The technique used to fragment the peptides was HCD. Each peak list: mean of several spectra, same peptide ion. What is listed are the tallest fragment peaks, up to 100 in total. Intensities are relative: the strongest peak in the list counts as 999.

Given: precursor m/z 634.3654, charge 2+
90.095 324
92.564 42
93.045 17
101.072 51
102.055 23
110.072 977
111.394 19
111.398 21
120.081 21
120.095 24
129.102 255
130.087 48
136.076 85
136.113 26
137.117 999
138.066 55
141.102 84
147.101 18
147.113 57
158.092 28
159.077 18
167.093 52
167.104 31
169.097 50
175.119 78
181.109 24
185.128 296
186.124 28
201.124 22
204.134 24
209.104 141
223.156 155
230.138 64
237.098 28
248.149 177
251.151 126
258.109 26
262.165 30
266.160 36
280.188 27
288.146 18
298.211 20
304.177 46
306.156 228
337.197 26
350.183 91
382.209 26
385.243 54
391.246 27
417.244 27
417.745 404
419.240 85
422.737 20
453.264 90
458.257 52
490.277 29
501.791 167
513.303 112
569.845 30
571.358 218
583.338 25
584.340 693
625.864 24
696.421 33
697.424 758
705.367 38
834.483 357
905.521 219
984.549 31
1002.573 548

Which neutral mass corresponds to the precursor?
Taking the proton mass 1.00728 off the m/z and then multiplying by 2 gives 1266.716 Da.

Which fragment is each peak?
imm. Q	101.07
a1	102.06
imm. H	110.07
int. PA-28	141.10
int. PA	169.10
int. AH-28	181.11
y1	185.13
int. SI	201.12
int. AH	209.10
int. HL-28	223.16
b2-18	248.15
int. HL	251.15
b2	266.16
y2	298.21
int. PAH	306.16
y3	385.24
y7(2+)	417.75
int. PAHL	419.24
y8(2+)	453.26
int. PAHLA	490.28
y9(2+)	501.79
y4	513.30
y10(2+)	569.85
y5	584.34
y6	697.42
y7	834.48
y8	905.52
y9	1002.57

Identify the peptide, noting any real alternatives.
EK[Label:13C(6)15N(2)]PAHLAQSIR[Label:13C(6)15N(4)], probability 99%